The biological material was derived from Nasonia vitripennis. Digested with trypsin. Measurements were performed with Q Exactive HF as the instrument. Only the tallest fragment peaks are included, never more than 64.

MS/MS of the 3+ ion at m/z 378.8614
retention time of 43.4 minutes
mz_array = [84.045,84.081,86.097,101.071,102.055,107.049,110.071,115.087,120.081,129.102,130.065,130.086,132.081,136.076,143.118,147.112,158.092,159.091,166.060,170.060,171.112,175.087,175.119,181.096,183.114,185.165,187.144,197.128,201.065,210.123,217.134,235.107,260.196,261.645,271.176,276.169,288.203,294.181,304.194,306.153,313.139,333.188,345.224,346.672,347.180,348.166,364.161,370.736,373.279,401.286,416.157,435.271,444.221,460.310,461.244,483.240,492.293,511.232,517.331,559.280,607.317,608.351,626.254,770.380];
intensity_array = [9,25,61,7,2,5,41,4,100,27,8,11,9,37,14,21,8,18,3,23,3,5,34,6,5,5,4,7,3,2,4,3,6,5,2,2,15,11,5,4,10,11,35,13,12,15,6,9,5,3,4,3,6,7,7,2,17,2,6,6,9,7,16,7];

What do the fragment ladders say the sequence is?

The precursor ion at m/z 378.8614 carries charge 3+, so its neutral mass is 1133.562 Da.

Beginning at water plus a proton (19.018), read the y ions from the C-terminus:
y1 175.119: +156.101 = R
y2 288.203: +113.084 = L/I
y3 345.224: +57.021 = G
y4 492.293: +147.069 = F
y5 607.317: +115.024 = D
y6 770.380: +163.063 = Y
Last y ion to whole peptide (MH+): 364.19 = residues left unassigned

That gives [364.19 Da]YDFGLR; these steps do not settle the rest. Leu and Ile weigh the same, so both are written L.

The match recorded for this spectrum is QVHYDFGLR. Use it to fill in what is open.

Gap 364.19 -> QVH (364.186)
The whole peptide comes to 1133.562 Da, against 1133.562 measured.

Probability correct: 99%
Annotated peaks:
- y(1), 175.119
- y(2), 288.203
- y(3), 345.224
- y(4), 492.293
- y(5), 607.317
- y(6), 770.380
- y(1)-NH3, 158.092
- y(2)-NH3, 271.176
- b(2)-H2O, 210.123
- b(3)-H2O, 347.180
- b(3)-NH3, 348.166
- b(4)-NH3, 511.232
- b(5)-NH3, 626.254
- b(5)-H2O(2+), 313.139
- a(1), 101.071
- internal GL-CO, 143.118
- internal GL, 171.112
- internal HYD, 416.157
- imm. Q-NH3, 84.045
- imm. L/I, 86.097
- imm. H, 110.071
- imm. F, 120.081
- imm. Y, 136.076